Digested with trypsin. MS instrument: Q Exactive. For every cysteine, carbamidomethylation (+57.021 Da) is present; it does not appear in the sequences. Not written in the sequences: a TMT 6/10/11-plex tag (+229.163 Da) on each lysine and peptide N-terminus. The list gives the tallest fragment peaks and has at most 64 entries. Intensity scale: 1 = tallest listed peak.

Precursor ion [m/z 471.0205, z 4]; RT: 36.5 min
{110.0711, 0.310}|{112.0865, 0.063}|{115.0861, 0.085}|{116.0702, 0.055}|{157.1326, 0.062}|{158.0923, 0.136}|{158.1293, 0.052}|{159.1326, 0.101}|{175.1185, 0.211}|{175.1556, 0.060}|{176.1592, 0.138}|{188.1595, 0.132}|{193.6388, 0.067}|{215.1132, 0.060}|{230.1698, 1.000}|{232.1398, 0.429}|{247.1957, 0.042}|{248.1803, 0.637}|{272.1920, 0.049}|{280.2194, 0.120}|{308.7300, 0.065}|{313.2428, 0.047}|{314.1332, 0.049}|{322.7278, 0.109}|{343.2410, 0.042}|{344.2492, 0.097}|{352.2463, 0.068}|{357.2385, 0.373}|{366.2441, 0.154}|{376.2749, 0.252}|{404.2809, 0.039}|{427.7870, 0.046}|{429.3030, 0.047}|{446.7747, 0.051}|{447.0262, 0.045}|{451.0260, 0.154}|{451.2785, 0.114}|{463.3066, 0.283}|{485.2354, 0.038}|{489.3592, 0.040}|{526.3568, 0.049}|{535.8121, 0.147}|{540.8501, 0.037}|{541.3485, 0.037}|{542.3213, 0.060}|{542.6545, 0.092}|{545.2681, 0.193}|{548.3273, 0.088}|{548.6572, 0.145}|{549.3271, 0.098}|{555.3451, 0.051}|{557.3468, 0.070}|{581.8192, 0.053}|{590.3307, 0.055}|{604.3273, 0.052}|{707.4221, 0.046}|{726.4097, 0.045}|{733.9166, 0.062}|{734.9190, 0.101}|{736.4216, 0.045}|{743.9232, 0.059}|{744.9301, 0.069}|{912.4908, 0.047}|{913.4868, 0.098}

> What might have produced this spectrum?
  KGS[+79.9663]PAKPSEGR, probability 99%

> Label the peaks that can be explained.
112.0865 -> imm. R-NH3, 158.0923 -> y1-NH3, 175.1185 -> y1, 215.1132 -> y2-NH3, 230.1698 -> intact tag, 232.1398 -> y2, 314.1332 -> internal PSE, 322.7278 -> b2(2+), 357.2385 -> b3-H3PO4(2+), 526.3568 -> internal PAK, 535.8121 -> y8(2+), 545.2681 -> y5